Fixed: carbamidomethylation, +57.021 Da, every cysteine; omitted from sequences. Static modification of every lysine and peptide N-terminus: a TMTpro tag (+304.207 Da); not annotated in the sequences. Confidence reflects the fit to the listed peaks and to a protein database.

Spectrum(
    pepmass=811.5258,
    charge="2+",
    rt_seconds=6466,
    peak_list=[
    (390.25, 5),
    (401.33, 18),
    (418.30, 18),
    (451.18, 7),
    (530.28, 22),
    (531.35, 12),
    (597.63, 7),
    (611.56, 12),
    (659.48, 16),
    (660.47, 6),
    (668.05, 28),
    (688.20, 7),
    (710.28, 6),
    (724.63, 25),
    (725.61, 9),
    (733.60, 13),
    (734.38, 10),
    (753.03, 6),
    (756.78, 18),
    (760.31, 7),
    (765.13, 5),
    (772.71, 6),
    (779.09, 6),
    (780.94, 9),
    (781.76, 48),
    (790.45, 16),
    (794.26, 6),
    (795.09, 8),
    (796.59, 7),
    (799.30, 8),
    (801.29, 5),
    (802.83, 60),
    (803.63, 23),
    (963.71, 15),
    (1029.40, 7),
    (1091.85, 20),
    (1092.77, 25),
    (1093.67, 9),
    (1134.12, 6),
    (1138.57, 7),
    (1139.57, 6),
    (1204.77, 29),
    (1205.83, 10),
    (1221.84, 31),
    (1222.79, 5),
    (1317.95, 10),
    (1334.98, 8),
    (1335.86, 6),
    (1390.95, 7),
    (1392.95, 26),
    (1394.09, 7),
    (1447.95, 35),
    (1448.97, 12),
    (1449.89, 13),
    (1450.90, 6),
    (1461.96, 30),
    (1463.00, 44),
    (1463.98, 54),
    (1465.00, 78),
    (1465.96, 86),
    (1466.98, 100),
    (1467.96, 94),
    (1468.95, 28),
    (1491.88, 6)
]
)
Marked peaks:
a1	390.25
y3	401.33
b1	418.30
y4	530.28
b5^2+	611.56
y5	659.48
y5 13C	660.47
b6^2+	668.05
b7^2+	724.63
precursor-18^2+	802.83
b3	963.71
y6	1091.85
b4	1092.77
b4 13C	1093.67
y7	1204.77
y7 13C	1205.83
b5	1221.84
b5 13C	1222.79
b6-17	1317.95
b6	1334.98
b6 13C	1335.86
b7	1447.95
b7 13C	1448.97
Best match: LIKEELIR (0.98)
Modified residues: only the fixed ones | Elemental formula: C62[13C]14H134N14[15N]4O19 | Calculated mass: 1621.0424 Da | Matched intensity: 33% | Backbone bonds with an ion: 7 of 7 | Precursor neutral mass: 1621.037 Da | Residues whose order the peaks leave open: none

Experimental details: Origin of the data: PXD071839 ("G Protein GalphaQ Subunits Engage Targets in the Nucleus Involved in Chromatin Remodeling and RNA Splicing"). The material is from Homo sapiens. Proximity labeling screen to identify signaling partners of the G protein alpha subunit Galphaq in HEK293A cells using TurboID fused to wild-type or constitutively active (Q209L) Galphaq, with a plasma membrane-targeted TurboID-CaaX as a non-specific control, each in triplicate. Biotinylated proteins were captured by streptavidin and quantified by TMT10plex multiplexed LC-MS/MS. Cleaved with trypsin. Recorded with CID fragmentation (instrument: Orbitrap Fusion). The fragment scans are low resolution (about ±0.5 m/z).